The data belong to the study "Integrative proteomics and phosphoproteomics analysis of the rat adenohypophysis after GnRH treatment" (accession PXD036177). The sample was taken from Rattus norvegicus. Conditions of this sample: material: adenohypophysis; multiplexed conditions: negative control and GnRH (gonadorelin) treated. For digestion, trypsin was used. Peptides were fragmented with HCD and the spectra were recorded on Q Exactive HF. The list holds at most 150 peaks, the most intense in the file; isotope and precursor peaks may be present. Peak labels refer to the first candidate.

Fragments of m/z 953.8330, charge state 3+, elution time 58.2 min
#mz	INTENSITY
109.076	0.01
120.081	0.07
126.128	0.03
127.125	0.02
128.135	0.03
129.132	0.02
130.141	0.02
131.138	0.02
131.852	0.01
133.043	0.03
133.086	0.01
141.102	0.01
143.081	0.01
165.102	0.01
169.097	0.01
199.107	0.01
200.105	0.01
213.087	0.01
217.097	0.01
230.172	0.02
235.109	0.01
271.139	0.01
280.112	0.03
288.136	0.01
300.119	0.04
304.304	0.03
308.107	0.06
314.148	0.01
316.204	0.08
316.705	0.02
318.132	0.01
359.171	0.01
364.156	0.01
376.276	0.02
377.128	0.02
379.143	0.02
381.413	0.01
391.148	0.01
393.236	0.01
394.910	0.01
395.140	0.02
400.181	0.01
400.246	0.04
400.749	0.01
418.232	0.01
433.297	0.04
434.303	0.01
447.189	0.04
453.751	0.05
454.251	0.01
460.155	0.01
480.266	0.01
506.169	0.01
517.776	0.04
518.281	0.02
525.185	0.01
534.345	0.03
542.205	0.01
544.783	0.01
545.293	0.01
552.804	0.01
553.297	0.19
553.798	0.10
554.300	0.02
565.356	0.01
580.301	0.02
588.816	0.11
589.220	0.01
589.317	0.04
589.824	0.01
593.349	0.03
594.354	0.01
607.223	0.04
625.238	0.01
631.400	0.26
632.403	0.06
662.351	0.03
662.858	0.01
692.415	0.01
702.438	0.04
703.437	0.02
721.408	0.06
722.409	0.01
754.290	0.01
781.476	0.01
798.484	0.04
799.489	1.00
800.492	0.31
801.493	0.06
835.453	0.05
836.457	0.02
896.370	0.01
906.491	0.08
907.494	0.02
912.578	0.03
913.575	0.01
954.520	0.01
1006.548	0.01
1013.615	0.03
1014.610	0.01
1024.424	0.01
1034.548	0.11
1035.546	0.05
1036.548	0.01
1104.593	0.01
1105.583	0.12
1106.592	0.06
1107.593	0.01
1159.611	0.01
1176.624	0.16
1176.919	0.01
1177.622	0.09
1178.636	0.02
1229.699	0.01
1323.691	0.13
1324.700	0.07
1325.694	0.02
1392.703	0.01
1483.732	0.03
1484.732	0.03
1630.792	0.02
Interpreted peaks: 376.276 y1 +K(tmt); 433.297 y2 +G; 534.345 y3 +T; 631.400 y4 +P; 316.204 y4^2; 702.438 y5 +A; 799.489 y6 +P; 400.246 y6^2; 912.578 y7 +I; 1013.615 y8 +T; 1229.699 y10 +SE; 393.236 b1 +(tmt)-Y; 480.266 b2 +S; 593.349 b3 +I; 721.408 b4 +Q; 835.453 b5 +N; 906.491 b6 +A; 1034.548 b7 +Q; 1105.583 b8 +A; 1176.624 b9 +A; 1323.691 b10 +F; 1483.732 b11 +C(cam); 1630.792 b12 +F; 781.476 y6-18; 565.356 a3; 1006.548 a7; 141.102 PA-28 internal; 143.081 AA internal; 169.097 PA internal; 199.107 PT internal; 200.105 AQ internal; 217.097 FS-18 internal; 235.109 FS internal; 271.139 AQA internal; 280.112 FC(cam)-28 internal; 300.119 SET-18 internal; 308.107 FC(cam) internal; 314.148 QNA internal; 318.132 SET internal; 377.128 C(cam)FS-18 internal; 379.143 AFC(cam) internal; 395.140 C(cam)FS internal; 542.205 FC(cam)FS internal; 120.081 F immonium; 133.043 C(cam) immonium; 230.172 intact tag; 126.128 reporter ion; 127.125 reporter ion; 128.135 reporter ion; 129.132 reporter ion; 130.141 reporter ion; 131.138 reporter ion; 316.705 y4^2 isotope; 400.749 y6^2 isotope; 434.303 y2 isotope; 594.354 b3 isotope; 632.403 y4 isotope; 703.437 y5 isotope; 722.409 b4 isotope; 800.492 y6 isotope; 801.493 y6 2nd isotope; 836.457 b5 isotope; 907.494 b6 isotope; 913.575 y7 isotope; 1014.610 y8 isotope; 1035.546 b7 isotope; 1036.548 b7 2nd isotope; 1106.592 b8 isotope; 1107.593 b8 2nd isotope; 1177.622 b9 isotope; 1324.700 b10 isotope; 1325.694 b10 2nd isotope; 1484.732 b11 isotope
Putative IDs:
- (tmt)-YSIQNAQAAFC(cam)FSETIPAPTGK(tmt) (99%)
PTMs: a TMT 6/10/11-plex tag on the N-terminus, carbamidomethylation on C11 and a TMT 6/10/11-plex tag on K22; Formula: C123[13C]8H201N29[15N]2O38S; Monoisotopic mass: 2858.4679 Da; Share of listed intensity explained: 78%; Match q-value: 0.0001; Source protein: Somatotropin (Gh1, P01244); Protein positions: 68-89; Protein's organism: Rattus norvegicus; Observed mass: 2858.477 Da; Residues the ladder does not order: S13-E14